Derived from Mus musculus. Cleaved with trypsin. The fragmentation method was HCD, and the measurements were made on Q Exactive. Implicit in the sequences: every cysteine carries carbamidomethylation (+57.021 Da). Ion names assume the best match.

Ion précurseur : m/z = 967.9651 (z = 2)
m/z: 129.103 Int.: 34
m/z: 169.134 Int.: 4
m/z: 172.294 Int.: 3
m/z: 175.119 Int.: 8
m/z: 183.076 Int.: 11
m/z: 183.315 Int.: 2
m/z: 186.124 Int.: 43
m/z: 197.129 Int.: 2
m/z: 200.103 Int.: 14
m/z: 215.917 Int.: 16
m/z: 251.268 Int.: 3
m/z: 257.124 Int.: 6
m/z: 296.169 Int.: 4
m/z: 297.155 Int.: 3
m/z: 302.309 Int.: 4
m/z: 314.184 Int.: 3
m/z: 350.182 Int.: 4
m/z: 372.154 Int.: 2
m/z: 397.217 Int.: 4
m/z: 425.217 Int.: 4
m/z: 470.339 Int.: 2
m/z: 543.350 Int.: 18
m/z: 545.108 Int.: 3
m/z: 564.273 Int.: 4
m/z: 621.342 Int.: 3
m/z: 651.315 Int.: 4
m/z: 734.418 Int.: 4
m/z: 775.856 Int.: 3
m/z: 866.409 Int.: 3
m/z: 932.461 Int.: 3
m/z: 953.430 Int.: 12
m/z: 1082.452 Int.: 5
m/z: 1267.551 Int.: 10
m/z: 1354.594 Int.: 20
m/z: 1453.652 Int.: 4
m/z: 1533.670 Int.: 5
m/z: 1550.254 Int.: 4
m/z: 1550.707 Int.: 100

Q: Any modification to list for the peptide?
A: The answer is no.

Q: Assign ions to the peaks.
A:
mz,ion
169.134,int PV-CO
175.119,y1
183.076,b2-NH3
186.124,int GK
197.129,int PV
200.103,b2
257.124,b3
314.184,int QGK
564.273,y4
651.315,y5
775.856,y14++
953.430,y8
1267.551,y11
1354.594,y12
1453.652,y13
1533.670,y14-NH3
1550.707,y14

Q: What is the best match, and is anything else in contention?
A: AQGKPVSGQESSQSPYER, 0.99

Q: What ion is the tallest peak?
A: You are looking at y14 at m/z 1550.707, which corresponds to the last 14 residues (PVSGQESSQSPYER), charge 1+.